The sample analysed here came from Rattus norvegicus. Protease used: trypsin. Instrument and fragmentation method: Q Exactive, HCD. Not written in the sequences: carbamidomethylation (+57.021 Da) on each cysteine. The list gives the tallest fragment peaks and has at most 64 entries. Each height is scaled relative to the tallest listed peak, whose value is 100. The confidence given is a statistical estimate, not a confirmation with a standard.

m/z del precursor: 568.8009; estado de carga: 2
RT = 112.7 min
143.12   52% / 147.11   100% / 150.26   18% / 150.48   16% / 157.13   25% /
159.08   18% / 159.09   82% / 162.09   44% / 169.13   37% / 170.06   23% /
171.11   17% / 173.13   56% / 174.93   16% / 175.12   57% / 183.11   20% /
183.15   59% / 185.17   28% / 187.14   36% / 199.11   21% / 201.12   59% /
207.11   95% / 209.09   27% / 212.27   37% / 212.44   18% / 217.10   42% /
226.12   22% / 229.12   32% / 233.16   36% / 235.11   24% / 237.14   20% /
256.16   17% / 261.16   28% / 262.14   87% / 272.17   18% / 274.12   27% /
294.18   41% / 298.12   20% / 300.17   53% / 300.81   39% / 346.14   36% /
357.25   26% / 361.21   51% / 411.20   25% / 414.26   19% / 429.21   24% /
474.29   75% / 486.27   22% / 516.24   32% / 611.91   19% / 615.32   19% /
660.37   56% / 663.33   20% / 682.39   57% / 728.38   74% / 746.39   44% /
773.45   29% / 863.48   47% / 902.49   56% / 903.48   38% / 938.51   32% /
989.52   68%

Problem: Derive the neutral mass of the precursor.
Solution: Computed: 1135.587 Da. Method: (m/z − 1.00728) × 2.

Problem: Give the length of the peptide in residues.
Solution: It contains 9 residues.

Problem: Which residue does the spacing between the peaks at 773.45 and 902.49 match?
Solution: For a gap of 129.04, the match is glutamate (E), with residue mass 129.04.

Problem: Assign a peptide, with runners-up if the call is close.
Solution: FSELWLVDK - 99%

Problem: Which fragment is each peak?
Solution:
147.11 → y1
159.09 → immonium W
207.11 → a2
217.10 → b2-H2O
235.11 → b2
262.14 → y2
346.14 → b3-H2O
361.21 → y3
411.20 → ELW-H2O internal
429.21 → ELW internal
474.29 → y4
486.27 → y8-H2O^2
516.24 → SELW internal
660.37 → y5
773.45 → y6
902.49 → y7
989.52 → y8

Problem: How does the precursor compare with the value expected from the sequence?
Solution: Using the theoretical m/z of 568.8030, one obtains an error of -3.6 ppm.

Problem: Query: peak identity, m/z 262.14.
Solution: m/z 262.14 is assigned as y2, that is, the last 2 residues (DK), charge 1+.

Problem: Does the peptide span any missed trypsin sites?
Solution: Zero.